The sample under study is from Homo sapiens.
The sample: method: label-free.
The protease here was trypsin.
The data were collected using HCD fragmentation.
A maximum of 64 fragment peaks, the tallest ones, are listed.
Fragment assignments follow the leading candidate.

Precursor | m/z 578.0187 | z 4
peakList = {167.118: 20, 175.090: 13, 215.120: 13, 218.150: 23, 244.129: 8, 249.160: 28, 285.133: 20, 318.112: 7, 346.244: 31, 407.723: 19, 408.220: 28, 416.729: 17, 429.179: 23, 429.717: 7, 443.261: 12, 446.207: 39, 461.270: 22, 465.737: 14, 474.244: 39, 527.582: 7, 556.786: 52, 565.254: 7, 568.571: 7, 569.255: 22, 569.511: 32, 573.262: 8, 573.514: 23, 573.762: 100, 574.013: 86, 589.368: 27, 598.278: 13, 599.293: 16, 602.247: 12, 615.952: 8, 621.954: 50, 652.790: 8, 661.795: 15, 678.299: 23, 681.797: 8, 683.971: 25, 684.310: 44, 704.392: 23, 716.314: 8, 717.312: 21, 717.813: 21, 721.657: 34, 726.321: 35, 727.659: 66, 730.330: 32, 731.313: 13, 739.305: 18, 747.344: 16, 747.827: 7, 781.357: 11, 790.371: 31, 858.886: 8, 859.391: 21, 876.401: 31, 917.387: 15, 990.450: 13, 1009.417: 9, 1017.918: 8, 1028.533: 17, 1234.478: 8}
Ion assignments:
| m/z | ion |
|---|---|
| 573.762 | precursor-NH3 4+ |
| 574.013 | precursor-NH3 4+ isotope |
| 727.659 | y18 3+ |
| 621.954 | y15 3+ |
| 684.310 | y17 3+ isotope |
| 446.207 | b4 |
| 474.244 | y8 2+ |
| 726.321 | y12 2+ |
| 721.657 | b18 3+ |
| 730.330 | b6 |
| 346.244 | y3 |
| 790.371 | y13 2+ |
| 408.220 | y7-NH3 2+ |
| 589.368 | y5 |
| 683.971 | y17 3+ |
| 429.179 | b4-NH3 |
| 704.392 | y6 |
| 573.514 | precursor-H2O 4+ |
| 218.150 | y2 |
| 461.270 | y4 |
| 717.813 | y12-NH3 2+ |
| 717.312 | y12-H2O 2+ |
| 285.133 | internal FH |
| 407.723 | y7-H2O 2+ |
| 739.305 | b12 2+ |
| 416.729 | y7 2+ |
| 661.795 | y11 2+ |
| 465.737 | y8-NH3 2+ |
| 443.261 | y4-H2O |
| 781.357 | y13-H2O 2+ |
| 652.790 | y11-H2O 2+ |
| 858.886 | y14 2+ |
| 244.129 | internal DK |
| 681.797 | b11 2+ |
| 429.717 | b7 2+ |
| 318.112 | internal MAD |
Possible sequences:
* KMADFHKEEMDDQDKDKAK 99%
Mods: none; Elemental formula: C96H153N27O35S2; Precursor mass error: -0.3 ppm; Matched intensity: 69%; Cleavages seen: 15 of 18; Source protein: Thyroid hormone receptor-associated protein 3 (THRAP3, Q9Y2W1); Protein's organism: Homo sapiens; Observed mass: 2308.046 Da; Residues the ladder does not order: A3-D4, E9-D11